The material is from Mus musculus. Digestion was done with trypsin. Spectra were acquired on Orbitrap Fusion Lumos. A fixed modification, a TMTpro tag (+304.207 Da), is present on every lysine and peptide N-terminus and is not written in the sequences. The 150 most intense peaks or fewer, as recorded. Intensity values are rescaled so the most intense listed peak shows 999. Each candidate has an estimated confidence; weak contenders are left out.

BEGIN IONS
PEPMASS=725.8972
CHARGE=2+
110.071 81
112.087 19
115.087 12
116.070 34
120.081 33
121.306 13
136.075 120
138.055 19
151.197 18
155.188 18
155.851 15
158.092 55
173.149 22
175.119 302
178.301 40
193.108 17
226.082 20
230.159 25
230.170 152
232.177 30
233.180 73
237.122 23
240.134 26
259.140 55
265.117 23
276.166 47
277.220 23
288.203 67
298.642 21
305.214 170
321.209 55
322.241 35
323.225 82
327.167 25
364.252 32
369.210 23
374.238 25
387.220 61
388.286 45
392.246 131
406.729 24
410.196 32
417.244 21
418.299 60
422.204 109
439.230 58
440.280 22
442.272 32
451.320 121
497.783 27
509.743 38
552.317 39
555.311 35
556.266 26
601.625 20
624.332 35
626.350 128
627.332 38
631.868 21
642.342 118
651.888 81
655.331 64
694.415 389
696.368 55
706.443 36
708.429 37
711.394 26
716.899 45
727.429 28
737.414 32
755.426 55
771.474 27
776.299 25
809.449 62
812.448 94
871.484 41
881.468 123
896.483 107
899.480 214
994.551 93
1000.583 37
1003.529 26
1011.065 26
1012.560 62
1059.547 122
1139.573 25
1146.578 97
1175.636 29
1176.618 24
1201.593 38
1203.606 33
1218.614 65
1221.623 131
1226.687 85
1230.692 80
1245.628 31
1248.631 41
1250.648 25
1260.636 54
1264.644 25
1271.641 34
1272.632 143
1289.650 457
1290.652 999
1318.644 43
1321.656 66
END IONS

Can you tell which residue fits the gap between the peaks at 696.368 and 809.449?
The separation is 113.081, consistent with leucine or isoleucine (L/I) at residue mass 113.084.

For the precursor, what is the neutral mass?
1449.780 Da, found by subtracting 1.00728 from the m/z and multiplying the difference by 2.

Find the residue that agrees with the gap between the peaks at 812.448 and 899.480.
The gap comes to 87.032. The residue that fits is serine (S), residue mass 87.032.

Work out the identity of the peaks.
m/z 175.119: y1
m/z 276.166: y2
m/z 439.230: y3
m/z 552.317: y4
m/z 696.368: y6
m/z 809.449: y7
m/z 896.483: y8
m/z 1059.547: y9
m/z 392.246: b1
m/z 555.311: b2
m/z 642.342: b3
m/z 755.426: b4
m/z 812.448: b5
m/z 899.480: b6
m/z 1012.560: b7
m/z 1175.636: b8
m/z 158.092: y1-NH3
m/z 259.140: y2-NH3
m/z 422.204: y3-NH3
m/z 624.332: b3-H2O
m/z 737.414: b4-H2O
m/z 881.468: b6-H2O
m/z 994.551: b7-H2O
m/z 364.252: a1
m/z 727.429: a4
m/z 871.484: a6
m/z 716.899: p-H2O++
m/z 112.087: imm. R-NH3
m/z 136.075: imm. Y
m/z 305.214: whole tag

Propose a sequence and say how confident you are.
1. SYSLGSIYTR (99%)